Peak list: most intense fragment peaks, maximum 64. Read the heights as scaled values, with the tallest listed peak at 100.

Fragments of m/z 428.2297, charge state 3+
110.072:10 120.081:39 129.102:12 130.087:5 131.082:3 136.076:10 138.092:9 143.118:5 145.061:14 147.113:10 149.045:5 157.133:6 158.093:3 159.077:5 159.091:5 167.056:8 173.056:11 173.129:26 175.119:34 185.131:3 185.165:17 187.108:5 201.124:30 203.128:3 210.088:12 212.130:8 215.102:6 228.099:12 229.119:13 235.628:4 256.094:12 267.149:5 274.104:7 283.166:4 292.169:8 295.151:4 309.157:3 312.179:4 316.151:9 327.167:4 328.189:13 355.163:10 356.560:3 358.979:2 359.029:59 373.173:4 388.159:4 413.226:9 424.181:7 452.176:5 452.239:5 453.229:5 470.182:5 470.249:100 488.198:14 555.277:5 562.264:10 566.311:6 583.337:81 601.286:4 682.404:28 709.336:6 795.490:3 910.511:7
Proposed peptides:
1. N[Deamidated]GTVDIVIGTHR (98%)
Modifications: deamidation on N1 | Monoisotopic mass: 1281.6677 Da | Error: -0.3 ppm | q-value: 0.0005 | From protein: Transcription-repair-coupling factor (mfd, P37474) | Protein positions: 724-735 | Measured neutral mass: 1281.667 Da
Labelled peaks:
110.072 10 Imm-H
120.081 39 ?
129.102 12 ?
130.087 5 ?
131.082 3 internal GT-CO
136.076 10 ?
138.092 9 ?
143.118 5 ?
145.061 14 a2
147.113 10 ?
149.045 5 ?
157.133 6 ?
158.093 3 y1-NH3
159.077 5 internal GT
159.091 5 ?
167.056 8 ?
173.056 11 b2
173.129 26 internal TV-CO
175.119 34 y1
185.131 3 ?
185.165 17 ?
187.108 5 internal VD-CO
201.124 30 internal TV
203.128 3 ?
210.088 12 ?
212.130 8 ?
215.102 6 internal VD
228.099 12 ?
229.119 13 internal DI
235.628 4 y4^2+
256.094 12 b3-H2O
267.149 5 ?
274.104 7 b3
283.166 4 y5-H2O^2+
292.169 8 y5^2+
295.151 4 y2-NH3
309.157 3 ?
312.179 4 y2
316.151 9 internal TVD
327.167 4 ?
328.189 13 internal VDI
355.163 10 b4-H2O
356.560 3 ?
358.979 2 ?
359.029 59 ?
373.173 4 b4
388.159 4 ?
413.226 9 y3
424.181 7 ?
452.176 5 ?
452.239 5 y4-H2O
453.229 5 ?
470.182 5 ?
470.249 100 y4
488.198 14 b5
555.277 5 ?
562.264 10 ?
566.311 6 y5-NH3
583.337 81 y5
601.286 4 b6
682.404 28 y6
709.336 6 ?
795.490 3 y7
910.511 7 y8

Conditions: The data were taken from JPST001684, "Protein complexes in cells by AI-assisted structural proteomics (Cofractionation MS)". Sampled organism(s): Bacillus subtilis subsp. subtilis str. 168. Conditions of this sample: strain: 168. The proteins had been digested by trypsin. The instrument used was Q Exactive.